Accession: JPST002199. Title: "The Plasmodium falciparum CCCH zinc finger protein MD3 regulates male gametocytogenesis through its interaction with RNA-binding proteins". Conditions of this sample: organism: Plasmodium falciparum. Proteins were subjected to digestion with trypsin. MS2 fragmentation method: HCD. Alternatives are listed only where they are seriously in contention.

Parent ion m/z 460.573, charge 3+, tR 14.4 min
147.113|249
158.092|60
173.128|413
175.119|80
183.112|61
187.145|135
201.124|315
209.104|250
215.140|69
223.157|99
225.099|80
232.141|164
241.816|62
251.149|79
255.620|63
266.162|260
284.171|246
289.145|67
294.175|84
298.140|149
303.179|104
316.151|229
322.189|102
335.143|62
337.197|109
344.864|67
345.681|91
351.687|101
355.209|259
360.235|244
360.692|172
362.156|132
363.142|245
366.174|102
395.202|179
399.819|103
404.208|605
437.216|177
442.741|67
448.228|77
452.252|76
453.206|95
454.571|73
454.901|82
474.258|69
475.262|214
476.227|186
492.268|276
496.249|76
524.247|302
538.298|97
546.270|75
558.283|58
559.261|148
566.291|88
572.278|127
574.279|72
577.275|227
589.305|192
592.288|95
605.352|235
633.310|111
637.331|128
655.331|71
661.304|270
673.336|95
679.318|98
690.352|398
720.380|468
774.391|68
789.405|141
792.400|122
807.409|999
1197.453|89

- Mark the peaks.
  175.119 y1 +R
232.141 y2 +G
360.235 y3 +K
475.262 y4 +D
589.305 y5 +N
363.142 b3 +(pyro)-QNH
476.227 b4 +I
577.275 b5 +T
289.145 b5^2
690.352 b6 +I
345.681 b6^2
158.092 y1-NH3
572.278 y5-NH3
559.261 b5-H2O
673.336 b6-NH3
774.391 b7-NH3
335.143 a3
448.228 a4
454.571 prec-H2O^3
454.901 prec-NH3^3

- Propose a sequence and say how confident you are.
    (pyro)-QNHITITNDKGR, very high, 99%

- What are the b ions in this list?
  b3, b4, b5 and b6.

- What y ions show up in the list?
  y1, y2, y3, y4 and y5.